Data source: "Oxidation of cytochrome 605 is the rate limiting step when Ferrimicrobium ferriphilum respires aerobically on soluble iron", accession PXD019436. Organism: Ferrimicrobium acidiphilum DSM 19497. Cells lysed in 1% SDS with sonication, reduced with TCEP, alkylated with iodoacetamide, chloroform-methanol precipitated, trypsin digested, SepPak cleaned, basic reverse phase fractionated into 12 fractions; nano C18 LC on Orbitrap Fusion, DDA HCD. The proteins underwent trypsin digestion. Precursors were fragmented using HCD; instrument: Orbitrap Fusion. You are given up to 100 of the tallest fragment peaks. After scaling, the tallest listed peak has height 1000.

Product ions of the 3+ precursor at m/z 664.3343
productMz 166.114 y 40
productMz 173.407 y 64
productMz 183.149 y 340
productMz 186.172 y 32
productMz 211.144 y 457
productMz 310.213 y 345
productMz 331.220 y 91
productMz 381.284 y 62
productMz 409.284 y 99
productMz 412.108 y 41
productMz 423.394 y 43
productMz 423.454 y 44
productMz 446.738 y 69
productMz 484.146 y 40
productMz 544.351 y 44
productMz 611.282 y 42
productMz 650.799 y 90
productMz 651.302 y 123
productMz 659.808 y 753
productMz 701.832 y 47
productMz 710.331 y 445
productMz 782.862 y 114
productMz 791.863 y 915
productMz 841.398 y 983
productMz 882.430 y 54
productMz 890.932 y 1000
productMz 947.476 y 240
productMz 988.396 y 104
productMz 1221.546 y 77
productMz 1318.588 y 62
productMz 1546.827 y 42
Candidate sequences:
1. PLVVYTPPGYDDDLDRR, 0.99
Molecular formula: C89H135N23O29 | Theoretical neutral mass: 1989.9796 Da | Precursor error: +0.7 ppm | Intensity explained: 92% | Cleavages seen: 8 of 16 | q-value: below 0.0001 | Taxon: Ferrimicrobium acidiphilum
Peaks accounted for: 166.11 [y2++] | 183.15 [a2] | 211.14 [b2] | 310.21 [b3] | 331.22 [y2] | 381.28 [a4] | 409.28 [b4] | 611.28 [y10++] | 650.80 [y11-H2O++] | 651.30 [y11-NH3++] | 659.81 [y11++] | 710.33 [y12++] | 782.86 [y13-H2O++] | 791.86 [y13++] | 841.40 [y14++] | 882.43 [y15-NH3++] | 890.93 [y15++] | 947.48 [y16++] | 1221.55 [y10] | 1318.59 [y11]